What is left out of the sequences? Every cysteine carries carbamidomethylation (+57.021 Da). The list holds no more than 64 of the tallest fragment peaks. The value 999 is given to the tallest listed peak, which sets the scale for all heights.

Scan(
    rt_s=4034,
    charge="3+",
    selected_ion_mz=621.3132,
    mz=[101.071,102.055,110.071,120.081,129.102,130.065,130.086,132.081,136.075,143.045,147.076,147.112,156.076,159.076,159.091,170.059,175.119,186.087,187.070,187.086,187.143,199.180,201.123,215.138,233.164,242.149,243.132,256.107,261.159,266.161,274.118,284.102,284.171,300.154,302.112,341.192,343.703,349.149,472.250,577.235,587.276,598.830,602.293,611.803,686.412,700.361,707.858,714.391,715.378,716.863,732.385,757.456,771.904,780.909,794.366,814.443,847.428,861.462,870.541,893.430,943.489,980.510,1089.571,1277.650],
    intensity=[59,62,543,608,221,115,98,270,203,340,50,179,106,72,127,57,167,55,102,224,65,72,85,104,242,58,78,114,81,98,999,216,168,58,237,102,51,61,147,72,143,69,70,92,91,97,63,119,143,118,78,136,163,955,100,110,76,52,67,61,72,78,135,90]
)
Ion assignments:
  110.071 immonium H
  120.081 immonium F
  129.102 y1-H2O
  130.086 y1-NH3
  136.075 immonium Y
  147.112 y1
  159.091 immonium W
  233.164 internal-LF-CO
  261.159 internal-LF
  266.161 y2-H2O
  274.118 a2
  284.102 b2-H2O
  284.171 y2
  302.112 b2
  341.192 internal-PSR
  472.250 y4
  587.276 y5
  700.361 y6
  714.391 internal-PSRPYL
  732.385 y12²⁺
  771.904 y13-H2O²⁺
  780.909 y13²⁺
  847.428 y7
  943.489 y8-NH3
Sequence: N(deam)WPSRPYLFLDSTHK (prob. 0.95)
Theoretical neutral mass: 1860.9159 Da; Explained intensity: 60%; Backbone bonds with an ion: 8 of 14; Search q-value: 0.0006; Protein: Unconventional myosin-Ib (MYO1B, O43795); Neutral mass: 1860.918 Da; Stretches of unproven order: N1-W2, S4-L8, S12-T13

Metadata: The sample analysed here came from Homo sapiens. The study asks how oncogenic NRAS Q61 mutants are stabilised in melanoma and identifies CK1δ and the deubiquitinase USP46 as regulators. Tandem affinity purification coupled to mass spectrometry was used to find interactors of FLAG-S-tagged NRAS Q61R and USP46, compared with an empty vector control, in melanoma cells. Protease for the digest: trypsin. Spectra from Q Exactive, fragmentation method HCD.